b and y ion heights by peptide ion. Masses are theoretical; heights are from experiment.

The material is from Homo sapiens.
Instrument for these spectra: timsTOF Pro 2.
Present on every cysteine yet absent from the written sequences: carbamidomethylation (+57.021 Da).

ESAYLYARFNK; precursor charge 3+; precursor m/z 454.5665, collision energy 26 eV
399.716 ... 913 <y6²⁺>
408.224 ... 503 <y3>
456.259 ... 999 <y7²⁺>
537.790 ... 543 <y8²⁺>
573.309 ... 393 <y9²⁺>
616.825 ... 850 <y10²⁺>
635.362 ... 739 <y5>
798.426 ... 614 <y6>
911.510 ... 283 <y7>
1074.573 ... 433 <y8>

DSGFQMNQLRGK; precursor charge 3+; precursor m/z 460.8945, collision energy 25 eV
360.235 ... 479 <y3>
423.734 ... 493 <y7²⁺>
473.319 ... 511 <y4>
487.764 ... 999 <y8²⁺>
561.298 ... 300 <y9²⁺>
589.809 ... 529 <y10²⁺>
601.378 ... 390 <y5>
633.325 ... 255 <y11²⁺>
715.421 ... 712 <y6>
846.461 ... 354 <y7>
974.520 ... 336 <y8>

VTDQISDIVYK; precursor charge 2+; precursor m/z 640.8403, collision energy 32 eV
310.176 ... 723 <y2>
316.150 ... 88 <b3>
409.245 ... 339 <y3>
444.209 ... 276 <b4>
522.329 ... 146 <y4>
557.293 ... 435 <b5>
637.356 ... 451 <y5>
644.325 ... 125 <b6>
724.388 ... 652 <y6>
759.352 ... 280 <b7>
837.472 ... 999 <y7>
872.436 ... 150 <b8>
965.530 ... 42 <y8>
971.504 ... 142 <b9>
1080.557 ... 698 <y9>
1181.605 ... 242 <y10>

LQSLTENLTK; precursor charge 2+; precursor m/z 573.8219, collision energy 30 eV
242.150 ... 405 <b2>
329.182 ... 405 <b3>
361.245 ... 277 <y3>
475.287 ... 435 <y4>
543.314 ... 563 <b5>
604.330 ... 502 <y5>
672.356 ... 292 <b6>
705.378 ... 528 <y6>
818.462 ... 733 <y7>
899.483 ... 456 <b8>
905.494 ... 999 <y8>
1033.552 ... 159 <y9>

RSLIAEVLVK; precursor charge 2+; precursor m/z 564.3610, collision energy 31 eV
357.224 ... 622 <b3>
359.265 ... 753 <y3>
458.334 ... 450 <y4>
470.309 ... 606 <b4>
541.346 ... 524 <b5>
670.388 ... 614 <b6>
769.457 ... 999 <b7>
771.497 ... 213 <y7>
882.541 ... 581 <b8>
981.609 ... 279 <b9>

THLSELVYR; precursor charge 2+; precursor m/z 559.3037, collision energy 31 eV
239.114 ... 258 <b2>
338.182 ... 172 <y2>
352.198 ... 430 <b3>
437.251 ... 77 <y3>
439.230 ... 194 <b4>
550.335 ... 191 <y4>
568.273 ... 230 <b5>
679.377 ... 83 <y5>
681.357 ... 181 <b6>
766.409 ... 999 <y6>
780.425 ... 83 <b7>
879.493 ... 787 <y7>

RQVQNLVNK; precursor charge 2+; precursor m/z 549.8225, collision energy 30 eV
261.156 ... 123 <y2>
360.224 ... 200 <y3>
384.235 ... 133 <b3>
473.308 ... 55 <y4>
512.294 ... 264 <b4>
587.351 ... 113 <y5>
626.337 ... 773 <b5>
715.410 ... 20 <y6>
739.421 ... 999 <b6>
814.478 ... 194 <y7>
838.489 ... 870 <b7>
942.537 ... 69 <y8>
952.532 ... 143 <b8>

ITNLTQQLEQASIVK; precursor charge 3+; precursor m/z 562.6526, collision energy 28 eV
329.182 ... 500 <b3>
442.266 ... 660 <b4>
446.297 ... 685 <y4>
508.293 ... 411 <y9²⁺>
517.334 ... 370 <y5>
543.314 ... 330 <b5>
622.846 ... 814 <y11²⁺>
645.393 ... 999 <y6>
736.409 ... 604 <y13²⁺>
774.436 ... 878 <y7>
799.431 ... 467 <b7>
887.520 ... 403 <y8>
1015.578 ... 741 <y9>

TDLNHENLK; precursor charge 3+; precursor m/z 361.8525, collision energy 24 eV
260.197 ... 202 <y2>
320.674 ... 463 <y5²⁺>
374.240 ... 655 <y3>
377.696 ... 115 <y6²⁺>
412.680 ... 307 <b7²⁺>
434.238 ... 972 <y7²⁺>
491.751 ... 495 <y8²⁺>
503.282 ... 999 <y4>
581.268 ... 188 <b5>
640.341 ... 683 <y5>
710.310 ... 412 <b6>
754.384 ... 871 <y6>
824.353 ... 147 <b7>
867.468 ... 55 <y7>

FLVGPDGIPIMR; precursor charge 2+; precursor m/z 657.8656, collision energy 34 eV
261.160 ... 804 <b2>
360.228 ... 828 <b3>
417.250 ... 341 <b4>
516.296 ... 256 <y4>
629.380 ... 536 <y5>
686.402 ... 865 <y6>
799.435 ... 426 <b8>
801.429 ... 707 <y7>
898.482 ... 695 <y8>
955.503 ... 999 <y9>
1054.571 ... 402 <y10>